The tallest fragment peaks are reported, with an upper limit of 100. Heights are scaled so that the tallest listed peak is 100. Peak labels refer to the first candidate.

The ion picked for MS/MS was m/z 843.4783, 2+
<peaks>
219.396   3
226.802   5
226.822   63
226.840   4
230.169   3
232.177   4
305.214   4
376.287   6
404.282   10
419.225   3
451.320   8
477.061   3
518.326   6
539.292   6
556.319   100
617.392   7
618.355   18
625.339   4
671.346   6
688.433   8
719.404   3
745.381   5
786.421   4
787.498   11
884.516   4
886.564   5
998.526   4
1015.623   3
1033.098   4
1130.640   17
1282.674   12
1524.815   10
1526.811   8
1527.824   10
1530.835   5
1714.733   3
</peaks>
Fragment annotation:
  305.214 intact tag
  376.287 a1
  404.282 b1
  518.326 b3
  539.292 y5-NH3
  556.319 y5
  617.392 b4
  671.346 y6
  688.433 b5
  787.498 b6
  886.564 b7
  998.526 y9
  1130.640 b9
  1282.674 y13
Peptide: [+304.2071]-VGGVAVVEN[+0.9840]GPQVR
Estimated probability: 99%
Modified residues: a TMTpro tag on the N-terminus and deamidation on N9; Formula: C67[13C]7H125N19[15N]2O23; Theoretical neutral mass: 1684.9433 Da; Precursor error: -0.7 ppm; Matched intensity: 53%; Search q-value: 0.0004; Protein's organism: Bdellovibrio bacteriovorus; Measured neutral mass: 1684.942 Da

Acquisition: Digest: trypsin. Acquired on Orbitrap Fusion Lumos.